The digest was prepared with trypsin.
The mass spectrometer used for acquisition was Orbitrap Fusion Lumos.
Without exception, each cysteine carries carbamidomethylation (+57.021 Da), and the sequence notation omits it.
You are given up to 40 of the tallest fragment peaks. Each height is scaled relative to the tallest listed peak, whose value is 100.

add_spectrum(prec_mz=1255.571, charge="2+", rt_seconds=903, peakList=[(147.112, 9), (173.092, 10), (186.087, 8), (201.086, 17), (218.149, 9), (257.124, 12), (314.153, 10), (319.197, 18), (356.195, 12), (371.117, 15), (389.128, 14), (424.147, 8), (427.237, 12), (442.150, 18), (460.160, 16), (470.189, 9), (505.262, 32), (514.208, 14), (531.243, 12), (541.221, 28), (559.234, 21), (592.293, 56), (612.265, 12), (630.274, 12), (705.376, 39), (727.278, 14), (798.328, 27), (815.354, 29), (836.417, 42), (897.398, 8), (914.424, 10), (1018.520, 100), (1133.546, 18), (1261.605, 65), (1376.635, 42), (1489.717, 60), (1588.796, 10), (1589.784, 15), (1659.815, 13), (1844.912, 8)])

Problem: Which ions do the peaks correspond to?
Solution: y1 = 147.112 | y2 = 218.149 | y3 = 319.197 | y5 = 505.262 | y6 = 592.293 | y7 = 705.376 | b2 = 201.086 | b6 = 559.234 | b7 = 630.274 | b9 = 815.354 | b10 = 914.424 | b6-H2O = 541.221 | b7-H2O = 612.265 | b9-NH3 = 798.328 | b10-NH3 = 897.398 | a2 = 173.092 | a6 = 531.243 | internal AN = 186.087 | internal ANA = 257.124 | internal VANA = 356.195 | internal EGSD = 389.128

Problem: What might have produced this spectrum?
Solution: AEGSDVANAVLDGADCIM[Oxidation]LSGETAK (prob. 0.99)

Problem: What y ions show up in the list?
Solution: y1, y2, y3, y5, y6 and y7.

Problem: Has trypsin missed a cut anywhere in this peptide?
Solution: The peptide contains none.

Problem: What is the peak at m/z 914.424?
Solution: m/z: 914.424 | Ion: b10 | Description: the first 10 residues (AEGSDVANAV), charge 1+

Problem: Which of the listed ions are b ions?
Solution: b2, b6, b7, b9 and b10.